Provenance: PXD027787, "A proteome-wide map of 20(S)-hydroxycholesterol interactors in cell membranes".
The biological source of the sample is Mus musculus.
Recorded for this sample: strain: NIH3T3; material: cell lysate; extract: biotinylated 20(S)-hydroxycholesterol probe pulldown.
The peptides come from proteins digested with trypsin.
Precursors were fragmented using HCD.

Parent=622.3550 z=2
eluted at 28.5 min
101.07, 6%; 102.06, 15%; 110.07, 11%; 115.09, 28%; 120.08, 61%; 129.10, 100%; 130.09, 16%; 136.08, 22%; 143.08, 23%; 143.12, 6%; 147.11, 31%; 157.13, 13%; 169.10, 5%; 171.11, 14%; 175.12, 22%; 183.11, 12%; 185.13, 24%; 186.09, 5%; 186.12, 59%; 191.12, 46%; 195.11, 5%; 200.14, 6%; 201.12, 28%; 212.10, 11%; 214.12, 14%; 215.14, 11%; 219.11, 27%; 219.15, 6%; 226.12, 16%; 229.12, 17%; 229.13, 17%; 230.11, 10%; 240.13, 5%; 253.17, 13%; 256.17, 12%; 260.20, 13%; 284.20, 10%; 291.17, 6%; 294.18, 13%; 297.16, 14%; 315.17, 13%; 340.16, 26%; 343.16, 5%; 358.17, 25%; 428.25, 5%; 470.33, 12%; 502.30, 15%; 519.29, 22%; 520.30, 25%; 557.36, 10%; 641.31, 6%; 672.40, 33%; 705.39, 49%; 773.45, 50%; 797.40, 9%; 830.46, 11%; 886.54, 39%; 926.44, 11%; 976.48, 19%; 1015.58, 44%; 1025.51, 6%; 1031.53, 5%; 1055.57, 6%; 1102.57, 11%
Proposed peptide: (+43.01)-GKELTGLGNALK [85%]
Elemental formula: C53H94N16O18; Monoisotopic mass: 1242.6932 Da; Explained intensity: 37%; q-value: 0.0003; Source protein: Very long-chain specific acyl-CoA dehydrogenase, mitochondrial (Acadvl, P50544); Position in protein: 482-493; Stretches of unproven order: G1-K2, G8-A10
Ion assignments:
y1: 147.11
y2: 260.20
y5: 502.30
y7: 672.40
y8: 773.45
y9: 886.54
y10: 1015.58
b2: 229.13
b3: 358.17
b6^2: 315.17
y1-H2O: 129.10
y1-NH3: 130.09
y4-NH3: 428.25
b2-NH3: 212.10
b3-H2O: 340.16
imm E: 102.06